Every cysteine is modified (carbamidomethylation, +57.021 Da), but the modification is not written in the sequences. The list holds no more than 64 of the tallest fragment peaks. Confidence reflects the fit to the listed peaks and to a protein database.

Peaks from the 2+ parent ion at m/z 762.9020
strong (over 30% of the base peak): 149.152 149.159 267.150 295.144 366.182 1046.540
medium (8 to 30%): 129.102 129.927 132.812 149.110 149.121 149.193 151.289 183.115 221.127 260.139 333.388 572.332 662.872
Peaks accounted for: 267.150 is a2; 295.144 is b2; 366.182 is b3; 572.332 is y4; 1046.540 is y8
Putative peptide: FFALPYVDHFLR (highly likely)
Mods: none; Elemental formula: C77H105N17O16; Monoisotopic mass: 1523.7925 Da; Intensity explained: 49%; Cleavages seen: 4 of 11; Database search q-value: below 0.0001; From protein: Large ribosomal subunit protein uL29m (MRPL47, Q9HD33); Species: Homo sapiens; Precursor neutral mass: 1523.789 Da; Order not shown by the fragments: P5-D8, H9-R12

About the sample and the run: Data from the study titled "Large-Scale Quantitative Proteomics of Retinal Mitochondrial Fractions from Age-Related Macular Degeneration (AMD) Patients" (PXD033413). The sample was taken from Homo sapiens. Sample conditions: material: retinal pigment epithelium, organelle-enriched fraction; clinical group: no AMD (Minnesota Grading System stage 1). Proteins were proteolysed with trypsin. Data were collected on Orbitrap Fusion Lumos.